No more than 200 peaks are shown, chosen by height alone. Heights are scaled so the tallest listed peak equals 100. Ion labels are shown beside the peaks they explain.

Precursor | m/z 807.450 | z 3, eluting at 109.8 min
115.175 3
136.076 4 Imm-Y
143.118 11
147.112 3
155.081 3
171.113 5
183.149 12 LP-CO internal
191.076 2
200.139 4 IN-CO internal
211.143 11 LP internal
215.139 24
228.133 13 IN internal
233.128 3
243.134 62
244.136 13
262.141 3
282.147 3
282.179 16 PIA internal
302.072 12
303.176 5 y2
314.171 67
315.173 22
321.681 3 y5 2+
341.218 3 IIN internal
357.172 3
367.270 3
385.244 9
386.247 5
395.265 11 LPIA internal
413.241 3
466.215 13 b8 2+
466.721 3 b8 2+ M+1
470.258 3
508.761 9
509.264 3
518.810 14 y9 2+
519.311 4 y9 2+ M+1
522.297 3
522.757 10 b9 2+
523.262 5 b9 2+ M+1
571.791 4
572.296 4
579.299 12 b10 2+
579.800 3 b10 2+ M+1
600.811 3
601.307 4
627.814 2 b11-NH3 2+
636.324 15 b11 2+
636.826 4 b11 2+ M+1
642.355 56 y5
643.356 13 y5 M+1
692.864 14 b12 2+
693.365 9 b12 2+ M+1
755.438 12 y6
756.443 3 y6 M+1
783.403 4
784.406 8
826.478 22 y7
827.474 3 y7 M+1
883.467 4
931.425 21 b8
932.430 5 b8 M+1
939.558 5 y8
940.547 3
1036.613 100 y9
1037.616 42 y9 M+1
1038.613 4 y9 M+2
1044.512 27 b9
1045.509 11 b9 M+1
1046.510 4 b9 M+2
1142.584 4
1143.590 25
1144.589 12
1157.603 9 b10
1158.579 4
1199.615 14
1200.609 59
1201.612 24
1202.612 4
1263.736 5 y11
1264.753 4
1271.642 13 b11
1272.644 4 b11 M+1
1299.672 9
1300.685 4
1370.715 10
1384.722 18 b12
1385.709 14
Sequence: YGRPEVNDIINLPIAIPIEQR
Confidence in the match: 0.99
Runners-up: nothing close
PTMs: none | Formula: C109H178N30O32 | Theoretical neutral mass: 2419.3223 Da | Matched intensity: 53% | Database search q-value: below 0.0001 | Protein: UvrABC system protein A (BSQ49_05845, A0A3S6QPB0) | Location: 70-90 | Taxon: Liquorilactobacillus hordei | Order not fixed by the main ion series: Y1-D8, P17-E19, Q20-R21
Likely interfering peptide: IEAVGPYVNFFLDK/2 at m/z 806.43, with y1 (147.112), b2 (243.134), y2 (262.141), b3 (314.171), b4 (413.241), b5 (470.258), y6 (783.403), y9 (1142.584)

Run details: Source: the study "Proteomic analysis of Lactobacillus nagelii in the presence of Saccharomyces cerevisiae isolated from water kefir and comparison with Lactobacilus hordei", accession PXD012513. Sample details: organism: Liquorilactobacillus hordei; strain: TMW 1.1822; material: whole culture cells; treatment: none (single culture); time: 10 hour; medium: water kefir medium. Digestion enzyme: trypsin. Acquisition: HCD on Q Exactive HF.